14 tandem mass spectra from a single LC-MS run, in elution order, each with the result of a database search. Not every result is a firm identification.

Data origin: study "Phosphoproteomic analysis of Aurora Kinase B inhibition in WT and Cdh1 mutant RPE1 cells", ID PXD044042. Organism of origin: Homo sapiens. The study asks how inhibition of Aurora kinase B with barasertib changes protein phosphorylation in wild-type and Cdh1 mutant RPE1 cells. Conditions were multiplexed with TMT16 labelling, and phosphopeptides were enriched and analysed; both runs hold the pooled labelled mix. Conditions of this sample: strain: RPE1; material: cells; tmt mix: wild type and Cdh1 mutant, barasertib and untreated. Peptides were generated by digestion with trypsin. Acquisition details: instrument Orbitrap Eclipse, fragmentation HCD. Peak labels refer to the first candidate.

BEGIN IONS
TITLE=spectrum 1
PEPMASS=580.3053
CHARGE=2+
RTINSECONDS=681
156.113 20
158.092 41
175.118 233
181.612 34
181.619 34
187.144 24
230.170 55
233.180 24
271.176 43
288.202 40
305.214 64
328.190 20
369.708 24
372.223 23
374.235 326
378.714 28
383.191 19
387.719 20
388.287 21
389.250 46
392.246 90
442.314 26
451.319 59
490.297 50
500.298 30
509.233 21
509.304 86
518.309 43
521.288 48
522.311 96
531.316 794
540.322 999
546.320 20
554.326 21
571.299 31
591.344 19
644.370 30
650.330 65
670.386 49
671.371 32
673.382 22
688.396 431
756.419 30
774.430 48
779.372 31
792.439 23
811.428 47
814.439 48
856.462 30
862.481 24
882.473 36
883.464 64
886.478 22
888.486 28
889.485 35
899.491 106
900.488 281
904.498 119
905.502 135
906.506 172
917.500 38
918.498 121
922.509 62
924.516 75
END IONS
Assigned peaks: {"158.092": "y1-NH3", "175.118": "y1", "271.176": "y2-NH3", "288.202": "y2", "305.214": "whole tag", "372.223": "y3-NH3", "389.250": "y3", "490.297": "y4", "531.316": "parent-H3PO4++", "571.299": "parent-H2O++", "591.344": "y5", "670.386": "y6-H2O", "671.371": "y6-NH3", "673.382": "b4-H3PO4", "688.396": "y6", "774.430": "b5-H3PO4"}
ID: [TMTpro]-S[Phospho]PTTTLR (99%)
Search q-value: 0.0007

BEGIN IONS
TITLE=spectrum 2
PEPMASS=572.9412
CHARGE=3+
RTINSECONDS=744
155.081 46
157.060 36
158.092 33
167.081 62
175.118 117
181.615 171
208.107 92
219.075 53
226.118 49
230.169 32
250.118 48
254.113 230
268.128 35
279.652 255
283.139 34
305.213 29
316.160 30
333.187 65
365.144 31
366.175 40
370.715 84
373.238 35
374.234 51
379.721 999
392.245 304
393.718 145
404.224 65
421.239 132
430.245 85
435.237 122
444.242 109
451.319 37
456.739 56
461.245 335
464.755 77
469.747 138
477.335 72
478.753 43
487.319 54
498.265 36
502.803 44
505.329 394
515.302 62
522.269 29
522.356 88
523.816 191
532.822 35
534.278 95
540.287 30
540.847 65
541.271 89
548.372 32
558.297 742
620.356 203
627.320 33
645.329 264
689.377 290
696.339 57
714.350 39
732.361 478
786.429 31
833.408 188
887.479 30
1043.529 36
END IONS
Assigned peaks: {"155.081": "int(PG)", "158.092": "y1-NH3", "175.118": "y1", "226.118": "int(PGA)", "279.652": "y6++", "283.139": "int(PGAG)", "305.213": "whole tag", "316.160": "y3-NH3", "333.187": "y3", "392.245": "b1", "404.224": "y4", "461.245": "y5", "477.335": "a2", "487.319": "b2-H2O", "505.329": "b2", "540.287": "parent-H3PO4+++", "541.271": "y6-NH3", "558.297": "y6", "620.356": "b3", "627.320": "y7-H2O", "645.329": "y7", "689.377": "b4-H3PO4", "714.350": "y8-H2O", "732.361": "y8", "786.429": "b5-H3PO4", "833.408": "y9", "887.479": "b6-H3PO4"}
ID: [TMTpro]-SLDS[Phospho]PTSSPGAGTR (99%)
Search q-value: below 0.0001

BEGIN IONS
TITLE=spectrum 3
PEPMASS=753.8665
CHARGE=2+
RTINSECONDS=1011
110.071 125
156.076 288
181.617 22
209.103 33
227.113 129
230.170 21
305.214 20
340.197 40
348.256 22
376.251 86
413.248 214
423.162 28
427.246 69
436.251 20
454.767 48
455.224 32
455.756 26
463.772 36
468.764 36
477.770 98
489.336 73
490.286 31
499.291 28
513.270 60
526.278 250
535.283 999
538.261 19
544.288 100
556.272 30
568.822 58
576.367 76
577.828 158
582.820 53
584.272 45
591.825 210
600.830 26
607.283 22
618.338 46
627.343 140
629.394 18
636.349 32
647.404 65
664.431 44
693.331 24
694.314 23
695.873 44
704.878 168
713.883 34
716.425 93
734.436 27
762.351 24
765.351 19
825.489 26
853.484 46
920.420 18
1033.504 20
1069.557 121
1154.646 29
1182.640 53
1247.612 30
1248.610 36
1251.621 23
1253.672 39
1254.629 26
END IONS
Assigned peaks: {"110.071": "imm(H)", "156.076": "y1", "209.103": "y2-H2O", "227.113": "y2", "305.214": "whole tag", "340.197": "y3", "348.256": "a1", "376.251": "b1", "427.246": "b6-H3PO4++", "455.224": "y4", "477.770": "b7-H3PO4++", "489.336": "b2", "535.283": "b8-H3PO4++", "538.261": "y5-H2O", "556.272": "y5", "576.367": "b3", "584.272": "b8++", "591.825": "b9-H3PO4++", "627.343": "b10-H3PO4++", "629.394": "b4-H2O", "647.404": "b4", "693.331": "y6", "704.878": "parent-H3PO4++", "716.425": "b5-H3PO4", "762.351": "y7-H3PO4", "853.484": "b6-H3PO4", "920.420": "y9-H3PO4", "1033.504": "y10-H3PO4", "1069.557": "b8-H3PO4", "1182.640": "b9-H3PO4", "1253.672": "b10-H3PO4"}
ID: [TMTpro]-ALSAS[Phospho]HTDLAH (95%)

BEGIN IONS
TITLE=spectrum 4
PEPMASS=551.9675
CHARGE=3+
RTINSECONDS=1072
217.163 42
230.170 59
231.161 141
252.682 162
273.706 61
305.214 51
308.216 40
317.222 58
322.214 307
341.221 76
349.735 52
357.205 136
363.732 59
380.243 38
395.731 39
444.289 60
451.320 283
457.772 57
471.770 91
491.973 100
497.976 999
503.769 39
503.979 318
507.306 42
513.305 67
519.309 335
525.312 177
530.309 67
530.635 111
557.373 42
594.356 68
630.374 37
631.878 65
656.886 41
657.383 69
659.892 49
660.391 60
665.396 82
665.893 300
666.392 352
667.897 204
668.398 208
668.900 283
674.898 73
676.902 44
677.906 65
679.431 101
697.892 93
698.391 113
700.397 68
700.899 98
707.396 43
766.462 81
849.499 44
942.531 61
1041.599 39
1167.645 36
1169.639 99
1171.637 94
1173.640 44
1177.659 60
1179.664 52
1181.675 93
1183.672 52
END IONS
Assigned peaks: {"231.161": "b1++", "305.214": "whole tag", "322.214": "b3-H3PO4++", "395.731": "b4-H3PO4++", "451.320": "y1", "503.769": "b6-H3PO4++", "519.309": "parent-H3PO4+++", "530.635": "parent-CH4SO+++", "557.373": "b2-NH3", "679.431": "y3", "766.462": "y4", "849.499": "y5-CH4SO"}
ID: [TMTpro]-RLS[Phospho]M[Oxidation]SEVK[TMTpro] (99%)

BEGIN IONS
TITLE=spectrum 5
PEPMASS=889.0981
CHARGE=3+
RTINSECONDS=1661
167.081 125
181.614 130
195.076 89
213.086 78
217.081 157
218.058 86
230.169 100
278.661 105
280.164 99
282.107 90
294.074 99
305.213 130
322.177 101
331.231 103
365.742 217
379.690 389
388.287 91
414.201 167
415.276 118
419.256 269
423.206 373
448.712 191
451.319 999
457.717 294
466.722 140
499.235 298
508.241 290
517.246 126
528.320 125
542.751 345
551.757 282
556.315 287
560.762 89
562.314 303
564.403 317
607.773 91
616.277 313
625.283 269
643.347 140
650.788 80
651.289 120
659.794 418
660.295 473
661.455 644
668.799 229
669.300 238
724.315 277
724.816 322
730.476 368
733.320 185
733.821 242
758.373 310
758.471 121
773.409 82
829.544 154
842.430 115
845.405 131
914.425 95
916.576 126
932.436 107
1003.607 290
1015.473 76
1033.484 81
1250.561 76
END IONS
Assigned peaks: {"217.081": "int(SE)", "278.661": "b2++", "305.213": "whole tag", "322.177": "b3++", "331.231": "y3++", "365.742": "y4-H3PO4++", "379.690": "b4++", "414.201": "b5-H2O++", "415.276": "y5-H3PO4++", "419.256": "b1", "423.206": "b5++", "451.319": "y1", "457.717": "b6-H2O++", "466.722": "b6++", "508.241": "b7-H2O++", "517.246": "b7++", "528.320": "a2", "551.757": "b8-H2O++", "556.315": "b2", "560.762": "b8++", "564.403": "y2", "616.277": "b9-H2O++", "625.283": "b9++", "643.347": "b3", "659.794": "b10-H2O++", "660.295": "b10-H2O++ isotope", "661.455": "y3", "668.799": "b10++", "669.300": "b10++ isotope", "724.315": "b11-H2O++", "724.816": "b11-H2O++ isotope", "730.476": "y4-H3PO4", "733.320": "b11++", "733.821": "b11++ isotope", "758.373": "b4", "829.544": "y5-H3PO4", "845.405": "b5", "914.425": "b6-H2O", "916.576": "y6-H3PO4", "932.436": "b6", "1003.607": "y7-H3PO4", "1015.473": "b7-H2O", "1033.484": "b7"}
ID: [TMTpro]-NHSDSSTSESEVSSVS[Phospho]PLK[TMTpro] (99%)

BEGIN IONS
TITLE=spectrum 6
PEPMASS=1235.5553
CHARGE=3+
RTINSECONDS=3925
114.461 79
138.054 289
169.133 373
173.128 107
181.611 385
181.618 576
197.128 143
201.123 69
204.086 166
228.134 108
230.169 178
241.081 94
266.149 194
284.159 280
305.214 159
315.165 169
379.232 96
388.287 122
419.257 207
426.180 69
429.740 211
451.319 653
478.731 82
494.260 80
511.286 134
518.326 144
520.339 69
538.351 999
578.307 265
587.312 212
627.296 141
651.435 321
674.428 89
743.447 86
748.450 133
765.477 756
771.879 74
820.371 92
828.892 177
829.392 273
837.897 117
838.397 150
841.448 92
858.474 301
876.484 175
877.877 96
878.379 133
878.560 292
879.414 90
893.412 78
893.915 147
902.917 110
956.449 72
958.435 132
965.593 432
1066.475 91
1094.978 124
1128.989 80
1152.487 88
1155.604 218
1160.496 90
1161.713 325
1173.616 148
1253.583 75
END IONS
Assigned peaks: {"169.133": "int(PV-CO)", "173.128": "int(SI-CO)", "197.128": "int(PV)", "201.123": "int(SI)", "228.134": "int(IN)", "266.149": "int(PVS-H2O)", "284.159": "int(PVS)", "305.214": "whole tag", "315.165": "int(SIN)", "419.257": "b1", "429.740": "b5-H3PO4++", "451.319": "y1", "478.731": "b5++", "511.286": "int(PVSIN)", "518.326": "b2", "520.339": "y2-H2O", "538.351": "y2", "627.296": "b8-H3PO4++", "651.435": "y3", "674.428": "b3", "743.447": "b4-H3PO4", "748.450": "y4-NH3", "765.477": "y4", "820.371": "b11-H3PO4++", "858.474": "b5-H3PO4", "877.877": "b12-H3PO4++", "878.379": "b12-H3PO4++ isotope", "878.560": "y5", "956.449": "b5", "965.593": "y6", "1161.713": "y8", "1253.583": "b8-H3PO4"}
ID: [TMTpro]-NVRS[Phospho]DIS[Phospho]DQEEDEESEGC[Carbamidomethyl]PVSINLSK[TMTpro] (95%)

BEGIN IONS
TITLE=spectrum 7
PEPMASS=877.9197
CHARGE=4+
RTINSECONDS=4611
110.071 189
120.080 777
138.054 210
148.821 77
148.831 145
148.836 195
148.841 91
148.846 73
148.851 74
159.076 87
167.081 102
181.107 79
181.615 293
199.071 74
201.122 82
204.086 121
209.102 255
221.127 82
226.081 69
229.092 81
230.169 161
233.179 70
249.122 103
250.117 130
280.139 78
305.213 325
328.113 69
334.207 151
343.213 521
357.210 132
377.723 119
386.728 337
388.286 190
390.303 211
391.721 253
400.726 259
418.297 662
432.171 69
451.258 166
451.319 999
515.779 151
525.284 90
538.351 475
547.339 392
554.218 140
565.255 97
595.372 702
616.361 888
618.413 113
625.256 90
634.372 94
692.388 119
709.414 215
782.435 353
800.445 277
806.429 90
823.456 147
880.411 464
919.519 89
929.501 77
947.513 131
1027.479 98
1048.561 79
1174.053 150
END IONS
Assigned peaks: {"110.071": "imm(H)", "120.080": "imm(F)", "159.076": "int(TG)", "181.107": "int(AH-CO)", "209.102": "int(AH)", "221.127": "int(FT-CO)", "229.092": "int(NN)", "249.122": "int(FT)", "280.139": "int(AHA)", "305.213": "whole tag", "390.303": "a1", "418.297": "b1", "451.319": "y1", "538.351": "y2", "547.339": "b2", "595.372": "y3", "616.361": "b3-H3PO4", "692.388": "y4-NH3", "709.414": "y4", "800.445": "b5-H3PO4", "806.429": "y5-NH3", "823.456": "y5", "880.411": "b5-H2O", "947.513": "b6-H3PO4", "1027.479": "b6-H2O", "1048.561": "b7-H3PO4"}
ID: [TMTpro]-LES[Phospho]PSFTGTGDTEIAHATEDLENNGSK[TMTpro] (85%)

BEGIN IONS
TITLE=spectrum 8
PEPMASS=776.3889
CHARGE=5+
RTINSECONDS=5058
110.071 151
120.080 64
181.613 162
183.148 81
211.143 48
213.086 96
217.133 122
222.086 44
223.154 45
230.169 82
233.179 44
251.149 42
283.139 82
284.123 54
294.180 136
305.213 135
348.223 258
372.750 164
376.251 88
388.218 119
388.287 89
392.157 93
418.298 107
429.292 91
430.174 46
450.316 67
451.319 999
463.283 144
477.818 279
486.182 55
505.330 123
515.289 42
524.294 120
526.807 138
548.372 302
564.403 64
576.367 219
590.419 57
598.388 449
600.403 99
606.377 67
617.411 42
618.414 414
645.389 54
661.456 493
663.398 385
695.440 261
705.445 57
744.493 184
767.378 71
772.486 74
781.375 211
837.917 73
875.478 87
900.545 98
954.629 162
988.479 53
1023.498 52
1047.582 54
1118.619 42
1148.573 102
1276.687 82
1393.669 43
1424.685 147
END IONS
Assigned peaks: {"110.071": "imm(H)", "120.080": "imm(F)", "183.148": "int(PL-CO)", "211.143": "int(PL)", "213.086": "int(PD)", "223.154": "int(HI-CO)", "251.149": "int(HI)", "284.123": "int(PDA)", "305.213": "whole tag", "348.223": "y3++", "376.251": "b1", "451.319": "y1", "463.283": "b2", "486.182": "int(PDASD)", "548.372": "a3", "576.367": "b3", "598.388": "y2", "645.389": "b4-H2O", "663.398": "b4", "695.440": "y3", "781.375": "b12++", "837.917": "b13++", "875.478": "b6", "988.479": "b16++", "1148.573": "b9", "1424.685": "b11"}
ID: [TMTpro]-ASLSPDASDFEHITAET[Phospho]PSRPLSSTSNPFK[TMTpro] (20%); or [TMTpro]-ASLSPDASDFEHITAETPSRPLS[Phospho]STSNPFK[TMTpro] (15%); or [TMTpro]-ASLSPDASDFEHITAETPS[Phospho]RPLSSTSNPFK[TMTpro] (15%); or [TMTpro]-ASLSPDASDFEHITAETPSRPLSSTS[Phospho]NPFK[TMTpro] (15%)
Same sequence; the site is what is uncertain.

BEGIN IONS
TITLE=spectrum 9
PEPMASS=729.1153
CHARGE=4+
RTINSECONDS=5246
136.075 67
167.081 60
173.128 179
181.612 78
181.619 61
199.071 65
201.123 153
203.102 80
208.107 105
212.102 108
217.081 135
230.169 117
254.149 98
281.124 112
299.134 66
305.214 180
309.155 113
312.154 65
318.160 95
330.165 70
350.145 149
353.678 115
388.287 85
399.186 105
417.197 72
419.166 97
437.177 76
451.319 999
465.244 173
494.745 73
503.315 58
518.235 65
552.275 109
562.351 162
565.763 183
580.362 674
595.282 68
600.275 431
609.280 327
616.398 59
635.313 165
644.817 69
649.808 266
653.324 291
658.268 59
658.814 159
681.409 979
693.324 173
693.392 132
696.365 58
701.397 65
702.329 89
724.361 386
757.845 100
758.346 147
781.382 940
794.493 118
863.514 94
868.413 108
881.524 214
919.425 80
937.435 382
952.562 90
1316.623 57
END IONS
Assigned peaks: {"173.128": "int(LS-CO)", "199.071": "int(SE-H2O)", "201.123": "int(LS)", "212.102": "int(PN)", "217.081": "int(SE)", "281.124": "int(PNS-H2O)", "299.134": "int(PNS)", "305.214": "whole tag", "312.154": "int(SEL-H2O)", "330.165": "int(SEL)", "417.197": "int(SELS)", "451.319": "y1", "465.244": "b1", "552.275": "b2", "562.351": "y2-H2O", "580.362": "y2", "635.313": "b3-H2O", "653.324": "b3", "681.409": "y3", "696.365": "a4", "724.361": "b4", "781.382": "b5", "794.493": "y4", "863.514": "y5-H2O", "868.413": "b6", "881.524": "y5", "937.435": "b7-H3PO4", "952.562": "y6"}
ID: [TMTpro]-C[Carbamidomethyl]STAGSS[Phospho]PNSVSELSLASLTEK[TMTpro] (80%); or [TMTpro]-C[Carbamidomethyl]STAGSSPNS[Phospho]VSELSLASLTEK[TMTpro] (5%)
Same sequence; the site is what is uncertain.

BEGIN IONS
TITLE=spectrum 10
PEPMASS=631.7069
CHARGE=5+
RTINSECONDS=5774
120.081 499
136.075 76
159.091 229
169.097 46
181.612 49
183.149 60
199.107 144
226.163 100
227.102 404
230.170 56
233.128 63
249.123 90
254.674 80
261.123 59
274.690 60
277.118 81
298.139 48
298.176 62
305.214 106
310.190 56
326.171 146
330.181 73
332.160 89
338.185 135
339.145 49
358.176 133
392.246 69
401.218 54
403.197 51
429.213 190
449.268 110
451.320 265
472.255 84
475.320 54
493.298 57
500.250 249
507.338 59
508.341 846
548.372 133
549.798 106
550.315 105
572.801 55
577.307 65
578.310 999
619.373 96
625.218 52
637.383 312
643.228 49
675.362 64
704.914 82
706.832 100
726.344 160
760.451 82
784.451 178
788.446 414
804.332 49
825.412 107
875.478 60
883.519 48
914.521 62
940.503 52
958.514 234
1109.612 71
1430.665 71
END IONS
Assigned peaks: {"120.081": "imm(F)", "136.075": "imm(Y)", "159.091": "imm(W)", "169.097": "int(AP)", "199.107": "int(EP-CO)", "226.163": "y1++", "227.102": "int(EP)", "233.128": "int(PY-CO)", "249.123": "int(FE-CO)", "254.674": "y2++", "261.123": "int(PY)", "277.118": "int(FE)", "298.139": "int(APE)", "298.176": "int(PLS)", "305.214": "whole tag", "310.190": "y3-H2O++", "326.171": "int(PEV)", "332.160": "int(PYA)", "358.176": "int(PPY)", "392.246": "b1", "403.197": "int(PYAA)", "429.213": "int(PPYA)", "449.268": "b2", "451.320": "y1", "500.250": "int(PPYAA)", "508.341": "y2", "550.315": "a3", "578.310": "b3", "619.373": "y3-H2O", "637.383": "y3", "675.362": "b4", "760.451": "a5", "784.451": "y4", "788.446": "b5", "875.478": "b6", "883.519": "y5", "958.514": "b7-H3PO4", "1109.612": "y7"}
ID: [TMTpro]-SGEPLST[Phospho]WC[Carbamidomethyl]GSPPYAAPEVFEGK[TMTpro] (65%); or [TMTpro]-SGEPLSTWC[Carbamidomethyl]GS[Phospho]PPYAAPEVFEGK[TMTpro] (20%); or [TMTpro]-SGEPLS[Phospho]TWC[Carbamidomethyl]GSPPYAAPEVFEGK[TMTpro] (5%)
Same sequence; the site is what is uncertain.

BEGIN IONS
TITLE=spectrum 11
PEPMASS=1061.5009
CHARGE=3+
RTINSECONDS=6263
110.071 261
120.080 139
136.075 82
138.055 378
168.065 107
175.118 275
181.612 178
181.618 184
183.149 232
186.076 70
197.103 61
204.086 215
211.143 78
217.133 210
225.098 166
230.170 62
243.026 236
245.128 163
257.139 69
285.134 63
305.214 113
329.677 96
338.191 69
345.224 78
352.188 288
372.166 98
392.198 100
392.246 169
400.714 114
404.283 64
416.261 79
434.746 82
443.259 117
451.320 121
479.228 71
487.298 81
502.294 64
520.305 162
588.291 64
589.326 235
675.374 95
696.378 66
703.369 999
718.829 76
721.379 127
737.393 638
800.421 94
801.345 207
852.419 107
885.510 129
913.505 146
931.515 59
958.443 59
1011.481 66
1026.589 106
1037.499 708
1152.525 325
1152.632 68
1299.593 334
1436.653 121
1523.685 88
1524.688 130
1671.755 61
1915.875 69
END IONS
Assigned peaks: {"110.071": "imm(H)", "120.080": "imm(F)", "136.075": "imm(Y)", "175.118": "y1", "183.149": "int(PI-CO)", "197.103": "int(SH-CO)", "211.143": "int(PI)", "217.133": "int(PF-CO)", "225.098": "int(SH)", "245.128": "int(PF)", "257.139": "int(HF-CO)", "285.134": "int(HF)", "305.214": "whole tag", "345.224": "y3", "372.166": "int(FSH)", "392.198": "int(PFF)", "392.246": "b1", "416.261": "y4", "479.228": "int(SPFF)", "487.298": "y5", "502.294": "b2-H2O", "520.305": "b2", "589.326": "b3-H3PO4", "703.369": "b4-H3PO4", "718.829": "y13++", "737.393": "y7", "800.421": "b5-H3PO4", "801.345": "b4", "852.419": "y8", "913.505": "b6-H3PO4", "1011.481": "b6", "1026.589": "b7-H3PO4", "1037.499": "y10", "1152.525": "y11", "1299.593": "y12", "1436.653": "y13", "1523.685": "y14", "1524.688": "y14 isotope"}
ID: [TMTpro]-SQS[Phospho]NPILGSPFFSHFDGQDSYAAAVR (99%)
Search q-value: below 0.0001

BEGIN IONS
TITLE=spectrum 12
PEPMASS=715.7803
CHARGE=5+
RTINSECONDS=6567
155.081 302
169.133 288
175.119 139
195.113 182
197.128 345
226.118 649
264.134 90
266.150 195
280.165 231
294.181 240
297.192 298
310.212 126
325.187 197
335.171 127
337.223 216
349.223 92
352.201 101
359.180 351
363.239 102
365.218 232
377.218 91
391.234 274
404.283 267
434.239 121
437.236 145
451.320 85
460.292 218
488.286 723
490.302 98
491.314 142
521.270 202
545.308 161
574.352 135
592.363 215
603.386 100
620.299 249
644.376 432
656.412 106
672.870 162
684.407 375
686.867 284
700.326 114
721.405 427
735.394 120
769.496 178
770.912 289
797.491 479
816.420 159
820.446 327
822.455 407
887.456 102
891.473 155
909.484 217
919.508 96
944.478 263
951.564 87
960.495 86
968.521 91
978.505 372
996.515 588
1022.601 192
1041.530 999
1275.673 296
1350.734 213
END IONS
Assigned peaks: {"175.119": "y1", "226.118": "int(PGA)", "266.150": "int(PPA)", "294.181": "int(VPP)", "310.212": "int(PVL)", "325.187": "int(PGAV)", "359.180": "y6++", "365.218": "int(PPAV)", "391.234": "int(VPPP)", "404.283": "b1", "488.286": "int(PPPPV)", "490.302": "int(PPVPV)", "491.314": "b2", "521.270": "y10++", "574.352": "b3-H2O", "592.363": "b3", "603.386": "int(PPVPVL)", "620.299": "y5", "700.326": "y6-NH3", "721.405": "b4", "816.420": "y7", "822.455": "b5", "887.456": "y8", "891.473": "b6-H2O", "909.484": "b6", "919.508": "y18++", "944.478": "y9", "968.521": "a7", "978.505": "b7-H2O", "996.515": "b7", "1041.530": "y10", "1275.673": "b10-H3PO4", "1350.734": "y13"}
ID: [TMTpro]-VSTETSSPLS[Phospho]PPAVPPPPVPVLPGAVPSQTER (95%)
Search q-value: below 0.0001

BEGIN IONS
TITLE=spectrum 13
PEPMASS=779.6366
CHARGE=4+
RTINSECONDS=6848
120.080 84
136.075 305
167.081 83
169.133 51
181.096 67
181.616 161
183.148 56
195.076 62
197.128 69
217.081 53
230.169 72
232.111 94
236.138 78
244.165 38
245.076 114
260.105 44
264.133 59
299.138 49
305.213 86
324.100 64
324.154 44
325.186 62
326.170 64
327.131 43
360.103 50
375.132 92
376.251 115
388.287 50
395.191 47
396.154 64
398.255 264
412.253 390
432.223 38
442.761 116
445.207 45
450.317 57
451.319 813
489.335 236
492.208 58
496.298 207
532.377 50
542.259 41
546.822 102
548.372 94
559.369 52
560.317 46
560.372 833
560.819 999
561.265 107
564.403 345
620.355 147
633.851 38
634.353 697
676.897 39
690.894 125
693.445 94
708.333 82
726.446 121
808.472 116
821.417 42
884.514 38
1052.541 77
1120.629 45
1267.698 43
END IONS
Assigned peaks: {"120.080": "imm(F)", "136.075": "imm(Y)", "305.213": "whole tag", "360.103": "int(DED)", "375.132": "int(C[Carbamidomethyl]VD)", "376.251": "b1", "395.191": "int(PPAE)", "445.207": "int(PAEF)", "451.319": "y1", "489.335": "b2", "532.377": "a3", "542.259": "int(PPAEF)", "560.372": "b3", "564.403": "y2", "693.445": "y3", "726.446": "b5-H3PO4", "808.472": "y4", "1052.541": "y6", "1120.629": "b9-H3PO4", "1267.698": "b10-H3PO4"}
ID: [TMTpro]-ALAPS[Phospho]PPAEFIYYC[Carbamidomethyl]VDEDELK[TMTpro] (99%)
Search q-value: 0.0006

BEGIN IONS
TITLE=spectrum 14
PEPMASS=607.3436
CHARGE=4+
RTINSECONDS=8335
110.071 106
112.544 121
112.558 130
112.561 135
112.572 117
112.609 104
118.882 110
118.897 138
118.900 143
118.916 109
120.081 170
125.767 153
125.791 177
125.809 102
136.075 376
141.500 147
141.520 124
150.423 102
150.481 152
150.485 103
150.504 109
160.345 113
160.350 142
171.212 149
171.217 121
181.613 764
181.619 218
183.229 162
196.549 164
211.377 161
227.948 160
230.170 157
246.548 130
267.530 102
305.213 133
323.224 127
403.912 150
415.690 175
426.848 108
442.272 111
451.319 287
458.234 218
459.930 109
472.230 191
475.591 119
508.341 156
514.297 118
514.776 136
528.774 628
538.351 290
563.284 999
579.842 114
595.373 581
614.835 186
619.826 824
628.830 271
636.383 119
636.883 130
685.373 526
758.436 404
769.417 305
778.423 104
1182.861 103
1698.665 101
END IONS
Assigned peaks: {"136.075": "imm(Y)", "305.213": "whole tag", "415.690": "b4++", "451.319": "y1", "472.230": "b5++", "528.774": "b6++", "538.351": "y2", "563.284": "b7-H2O++", "579.842": "b8-H3PO4++", "595.373": "y3", "619.826": "b8-H2O++", "628.830": "b8++", "636.383": "b9-H3PO4++", "636.883": "b9-H3PO4++ isotope", "685.373": "b9++", "758.436": "y4", "769.417": "b11-H2O++", "778.423": "b11++"}
ID: [TMTpro]-RSS[Phospho]DIISLLVSIYGSK[TMTpro] (60%); or [TMTpro]-RS[Phospho]SDIISLLVSIYGSK[TMTpro] (35%)
Same sequence; the site is what is uncertain.